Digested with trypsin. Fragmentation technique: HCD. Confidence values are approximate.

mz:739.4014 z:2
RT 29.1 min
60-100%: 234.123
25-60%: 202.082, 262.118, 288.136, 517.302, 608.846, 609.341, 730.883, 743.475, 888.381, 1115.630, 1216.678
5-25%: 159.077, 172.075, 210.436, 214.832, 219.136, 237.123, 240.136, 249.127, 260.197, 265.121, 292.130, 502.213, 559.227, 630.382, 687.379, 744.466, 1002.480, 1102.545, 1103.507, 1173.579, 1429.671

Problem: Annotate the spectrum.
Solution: a2 = 234.12; y2 = 260.20; b2 = 262.12; y4 = 517.30; y10^2 = 608.85; y5 = 630.38; parent-NH3^2 = 730.88; y9 = 1115.63; y10 = 1216.68

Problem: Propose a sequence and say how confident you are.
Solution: {"NFTDEKLIEQLK": "confident"}

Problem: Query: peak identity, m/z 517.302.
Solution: m/z 517.302 represents y4, namely the last 4 residues (EQLK), charge 1+.

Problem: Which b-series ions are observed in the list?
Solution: b2.